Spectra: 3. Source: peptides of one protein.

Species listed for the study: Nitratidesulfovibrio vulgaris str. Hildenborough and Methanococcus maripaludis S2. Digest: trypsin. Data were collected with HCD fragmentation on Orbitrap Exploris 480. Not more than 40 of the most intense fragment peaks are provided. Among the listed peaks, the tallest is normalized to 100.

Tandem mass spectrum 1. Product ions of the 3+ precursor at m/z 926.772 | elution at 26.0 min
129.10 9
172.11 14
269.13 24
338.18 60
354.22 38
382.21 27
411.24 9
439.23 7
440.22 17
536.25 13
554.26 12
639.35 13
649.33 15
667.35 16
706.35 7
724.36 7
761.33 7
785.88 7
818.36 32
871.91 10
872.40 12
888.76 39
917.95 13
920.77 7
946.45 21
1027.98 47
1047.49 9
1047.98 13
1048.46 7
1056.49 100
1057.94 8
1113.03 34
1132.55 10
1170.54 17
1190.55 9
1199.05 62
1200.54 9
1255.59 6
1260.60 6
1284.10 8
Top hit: GGPGLGDIGPSQGDYFQSVKGGGHGDYR
Reliability: very strong
Fragment annotation: y2+ = 338.18, y7+ = 761.33, y8+ = 818.36, y9+ = 946.45, y11+ = 1132.55, y12+ = 1260.60, y14++ = 785.88, y16++ = 871.91, y19++ = 1027.98, y20++ = 1056.49, y21++ = 1113.03, y22++ = 1170.54, y23++ = 1199.05, y24++ = 1255.59, y25++ = 1284.10, y26+++ = 888.76, b4+ = 269.13, b5+ = 382.21, b6+ = 439.23, b7+ = 554.26, b8+ = 667.35, b9+ = 724.36, y20-H2O++ = 1047.49, y20-NH3++ = 1047.98, b7-H2O+ = 536.25, b8-H2O+ = 649.33, b9-H2O+ = 706.35, b14-H2O+ = 1190.55, a5+ = 354.22, a6+ = 411.24, a8+ = 639.35, prec-H2O+++ = 920.77, internal-PGLGD = 440.22, y16++ M+1 = 872.40

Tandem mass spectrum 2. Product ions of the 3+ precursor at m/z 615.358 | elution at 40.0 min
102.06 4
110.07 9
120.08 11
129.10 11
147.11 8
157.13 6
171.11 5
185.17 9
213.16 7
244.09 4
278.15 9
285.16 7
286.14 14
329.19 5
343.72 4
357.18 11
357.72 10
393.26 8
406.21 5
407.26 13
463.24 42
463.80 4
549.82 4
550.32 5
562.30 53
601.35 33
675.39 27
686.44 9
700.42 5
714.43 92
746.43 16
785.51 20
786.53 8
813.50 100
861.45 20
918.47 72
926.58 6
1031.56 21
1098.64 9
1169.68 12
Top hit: FRTPVLVLGDAIVGQMK
Reliability: very strong
Fragment annotation: y1+ = 147.11, y2+ = 278.15, y3+ = 406.21, y4+ = 463.24, y5+ = 562.30, y6+ = 675.39, y7+ = 746.43, y8+ = 861.45, y9+ = 918.47, y10+ = 1031.56, b5+ = 601.35, b6+ = 714.43, b6++ = 357.72, b7+ = 813.50, b7++ = 407.26, b8+ = 926.58, b8++ = 463.80, b10+ = 1098.64, b10++ = 549.82, b11+ = 1169.68, y1-H2O+ = 129.10, a6+ = 686.44, a7+ = 785.51, internal-LG = 171.11, internal-VL-CO = 185.17, internal-VL = 213.16, internal-GDA = 244.09, internal-VGQ = 285.16, internal-LGD = 286.14, internal-LGDA = 357.18, immonium F = 120.08, b10++ M+1 = 550.32

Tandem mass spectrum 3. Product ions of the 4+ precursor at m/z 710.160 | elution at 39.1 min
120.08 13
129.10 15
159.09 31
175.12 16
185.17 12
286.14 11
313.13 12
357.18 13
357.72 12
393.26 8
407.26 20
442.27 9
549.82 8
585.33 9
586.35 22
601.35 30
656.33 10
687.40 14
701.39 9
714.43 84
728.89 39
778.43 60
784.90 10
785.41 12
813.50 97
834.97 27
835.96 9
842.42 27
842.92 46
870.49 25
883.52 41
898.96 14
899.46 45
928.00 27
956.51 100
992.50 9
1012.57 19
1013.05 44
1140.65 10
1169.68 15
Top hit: FRTPVLVLGDAIVGQMKEPVTPWKR
Reliability: very strong
Fragment annotation: y1+ = 175.12, y4+ = 586.35, y5+ = 687.40, y7+ = 883.52, y8+ = 1012.57, y9+ = 1140.65, y12++ = 728.89, y13++ = 778.43, y14++ = 834.97, y15++ = 870.49, y16++ = 928.00, y17++ = 956.51, y18++ = 1013.05, b5+ = 601.35, b6+ = 714.43, b6++ = 357.72, b7+ = 813.50, b7++ = 407.26, b10++ = 549.82, b11+ = 1169.68, b11++ = 585.33, internal-LGD = 286.14, internal-LGDA = 357.18, immonium F = 120.08, immonium W = 159.09

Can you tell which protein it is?
Pyruvate flavodoxin/ferredoxin oxidoreductase, thiamine diP-binding domain protein (DVU_3349, Q725S5, Nitratidesulfovibrio vulgaris).

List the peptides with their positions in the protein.
GGPGLGDIGPSQGDYFQSVKGGGHGDYR (112-139), FRTPVLVLGDAIVGQMK (165-181), FRTPVLVLGDAIVGQMKEPVTPWKR (165-189).

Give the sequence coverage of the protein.
Coverage by residue: 53 of 357 (15%).